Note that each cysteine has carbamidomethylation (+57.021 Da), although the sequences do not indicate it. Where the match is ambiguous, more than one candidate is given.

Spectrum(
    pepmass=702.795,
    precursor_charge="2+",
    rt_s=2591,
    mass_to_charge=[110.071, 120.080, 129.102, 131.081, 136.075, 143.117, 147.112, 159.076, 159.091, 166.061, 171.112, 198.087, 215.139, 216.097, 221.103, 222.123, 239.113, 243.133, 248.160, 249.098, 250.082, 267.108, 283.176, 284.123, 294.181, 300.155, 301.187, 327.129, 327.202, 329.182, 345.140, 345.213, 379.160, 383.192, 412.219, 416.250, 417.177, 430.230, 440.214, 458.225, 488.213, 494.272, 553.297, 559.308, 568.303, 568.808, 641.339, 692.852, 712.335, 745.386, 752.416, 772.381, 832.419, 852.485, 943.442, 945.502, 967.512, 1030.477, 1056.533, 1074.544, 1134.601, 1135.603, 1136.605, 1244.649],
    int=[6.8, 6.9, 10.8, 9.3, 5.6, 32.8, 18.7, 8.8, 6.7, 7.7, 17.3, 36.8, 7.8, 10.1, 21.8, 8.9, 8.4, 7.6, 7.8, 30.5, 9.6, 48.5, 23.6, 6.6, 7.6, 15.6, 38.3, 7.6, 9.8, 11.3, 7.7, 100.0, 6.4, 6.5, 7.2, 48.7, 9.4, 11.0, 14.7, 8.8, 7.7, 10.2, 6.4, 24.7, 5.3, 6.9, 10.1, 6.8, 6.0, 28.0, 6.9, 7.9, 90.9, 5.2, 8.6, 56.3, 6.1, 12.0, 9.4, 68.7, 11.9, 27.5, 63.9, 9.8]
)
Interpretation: DSGDSGNMFAFTR (0.80)
Precursor neutral mass: 1403.575 Da
Assignments: 120.08 = imm F | 494.27 = y4 | 641.34 = y5 | 772.38 = y6 | 943.44 = y8 | 1030.48 = y9

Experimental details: The sample was prepared from Prevotella intermedia ATCC 25611 = DSM 20706. Conditions of this sample: strain: ATCC 25611. Proteins were cut into peptides with trypsin. Spectra from Orbitrap Fusion Lumos.